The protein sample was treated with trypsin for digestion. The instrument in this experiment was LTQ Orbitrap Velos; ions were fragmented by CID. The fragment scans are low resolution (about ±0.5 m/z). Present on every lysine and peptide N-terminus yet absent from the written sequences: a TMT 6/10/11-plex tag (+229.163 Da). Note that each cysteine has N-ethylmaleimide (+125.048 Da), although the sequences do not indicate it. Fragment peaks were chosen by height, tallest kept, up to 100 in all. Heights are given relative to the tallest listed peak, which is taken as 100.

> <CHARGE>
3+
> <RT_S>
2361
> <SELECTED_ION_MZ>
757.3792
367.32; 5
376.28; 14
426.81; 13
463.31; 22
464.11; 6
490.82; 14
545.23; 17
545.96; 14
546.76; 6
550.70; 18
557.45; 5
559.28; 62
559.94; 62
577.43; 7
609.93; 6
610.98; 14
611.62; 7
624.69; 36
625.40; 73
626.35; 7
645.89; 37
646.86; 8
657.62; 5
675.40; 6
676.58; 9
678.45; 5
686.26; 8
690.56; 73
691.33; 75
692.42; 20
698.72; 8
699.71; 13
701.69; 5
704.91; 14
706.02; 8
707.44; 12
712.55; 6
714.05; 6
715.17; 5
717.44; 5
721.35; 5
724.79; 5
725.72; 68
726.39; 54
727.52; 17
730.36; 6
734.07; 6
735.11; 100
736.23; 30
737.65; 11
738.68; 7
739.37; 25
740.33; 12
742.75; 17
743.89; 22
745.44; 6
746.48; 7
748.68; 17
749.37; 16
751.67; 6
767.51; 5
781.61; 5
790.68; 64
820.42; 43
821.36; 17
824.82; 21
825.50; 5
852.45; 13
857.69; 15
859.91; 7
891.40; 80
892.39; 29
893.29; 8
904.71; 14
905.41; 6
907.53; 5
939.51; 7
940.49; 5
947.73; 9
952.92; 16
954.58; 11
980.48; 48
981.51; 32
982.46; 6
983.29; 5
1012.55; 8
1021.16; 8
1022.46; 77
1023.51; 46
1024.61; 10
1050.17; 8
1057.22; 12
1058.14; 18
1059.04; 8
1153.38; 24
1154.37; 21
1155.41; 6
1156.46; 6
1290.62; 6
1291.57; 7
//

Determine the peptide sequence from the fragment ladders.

The uncharged mass of the precursor at m/z 757.3792 (3+) is 2269.116 Da.

For the y series, read from the C-terminus and start from water plus a proton (19.018):
y1 376.28: +357.26 = K(+229.16)
y2 463.31: +87.03 = S
y3 691.33: +228.02 = C(+125.05)
y4 820.42: +129.09 = E
y5 891.40: +70.98 = A
y6 1022.46: +131.06 = M
y7 1153.38: +130.92 = M
y8 1290.62: +137.24 = H
Gap from the last y ion to MH+: 979.50 = residues left unassigned

b series, N-terminal residue first, counted from a proton (1.007):
b ion 739.37: +738.36 = residues left unassigned
b ion 852.45: +113.08 = L/I
b ion 980.48: +128.03 = Q

These steps get as far as {738.36}LQHMMAECSK, leaving the gaps open. Any L could be I.

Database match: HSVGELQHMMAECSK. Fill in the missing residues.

[TMT6plex]-HSVGE accounts for the 738.36 gap (calc. 738.386).
Its calculated mass is 2269.106 Da, and the precursor gives 2269.116.

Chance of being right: 0.99
Assigned peaks: y1 376.28, b6^2+ 426.81, y2 463.31, b7^2+ 490.82, b8^2+ 559.28, y7^2+ 577.43, b9^2+ 624.69, y8^2+ 645.89, b10^2+ 690.56, y3 691.33, y3 M+1 692.42, b5-18 721.35, b11^2+ 725.72, b5 739.37, b5 M+1 740.33, b12^2+ 790.68, y4 820.42, y4 M+1 821.36, b6 852.45, y5 891.40, y5 M+1 892.39, b13^2+ 904.71, y14^2+ 952.92, b7 980.48, b7 M+1 981.51, y6 1022.46, y6 M+1 1023.51, y7 1153.38, y7 M+1 1154.37, y8 1290.62